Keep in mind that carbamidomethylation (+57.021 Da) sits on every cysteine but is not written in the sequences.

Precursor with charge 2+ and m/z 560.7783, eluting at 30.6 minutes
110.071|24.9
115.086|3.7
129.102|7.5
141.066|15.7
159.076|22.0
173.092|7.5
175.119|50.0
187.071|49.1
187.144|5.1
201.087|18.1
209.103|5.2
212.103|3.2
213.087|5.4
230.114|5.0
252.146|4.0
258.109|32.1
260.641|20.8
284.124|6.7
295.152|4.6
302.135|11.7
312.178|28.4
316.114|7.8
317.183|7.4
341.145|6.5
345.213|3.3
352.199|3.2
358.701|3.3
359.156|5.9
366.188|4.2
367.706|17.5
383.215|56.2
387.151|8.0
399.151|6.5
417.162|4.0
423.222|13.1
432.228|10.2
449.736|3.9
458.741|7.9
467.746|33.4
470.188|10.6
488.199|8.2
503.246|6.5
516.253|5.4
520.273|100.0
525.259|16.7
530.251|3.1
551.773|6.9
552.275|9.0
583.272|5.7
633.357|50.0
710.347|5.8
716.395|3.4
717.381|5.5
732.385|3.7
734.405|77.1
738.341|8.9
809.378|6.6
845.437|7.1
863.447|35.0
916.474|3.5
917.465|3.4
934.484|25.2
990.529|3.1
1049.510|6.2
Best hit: ADAETLHAHR [very strong]
Modified residues: none
Molecular formula: C46H73N17O16
Precursor error: -0.1 ppm
Share of listed intensity explained: 90%
Peptide ends: one end was not made by the enzyme
Order taken from the database: none
Fragment ions: 110.071: H immonium; 159.076: a2; 173.092: int AE-CO; 175.119: y1; 187.071: b2; 201.087: int AE; 209.103: int HA; 230.114: a3; 258.109: b3; 284.124: int AET-H2O; 295.152: y2-NH3; 302.135: int AET; 312.178: y2; 316.114: int DAE; 317.183: y5²⁺; 352.199: int TLH; 358.701: y6-H2O²⁺; 359.156: a4; 366.188: y3-NH3; 367.706: y6²⁺; 383.215: y3; 387.151: b4; 417.162: int DAET; 423.222: y7-H2O²⁺; 432.228: y7²⁺; 458.741: y8-H2O²⁺; 467.746: y8²⁺; 470.188: b5-H2O; 488.199: b5; 503.246: y4-NH3; 516.253: y9-H2O²⁺; 520.273: y4; 525.259: y9²⁺; 551.773: prec-H2O²⁺; 552.275: prec-H2O²⁺+i; 583.272: b6-H2O; 633.357: y5; 710.347: a7; 716.395: y6-H2O; 717.381: y6-NH3; 734.405: y6; 738.341: b7; 809.378: b8; 845.437: y7-H2O; 863.447: y7; 916.474: y8-H2O; 917.465: y8-NH3; 934.484: y8; 1049.510: y9

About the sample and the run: The proteins underwent trypsin digestion. Instrument: Orbitrap Exploris 480; fragmentation: HCD.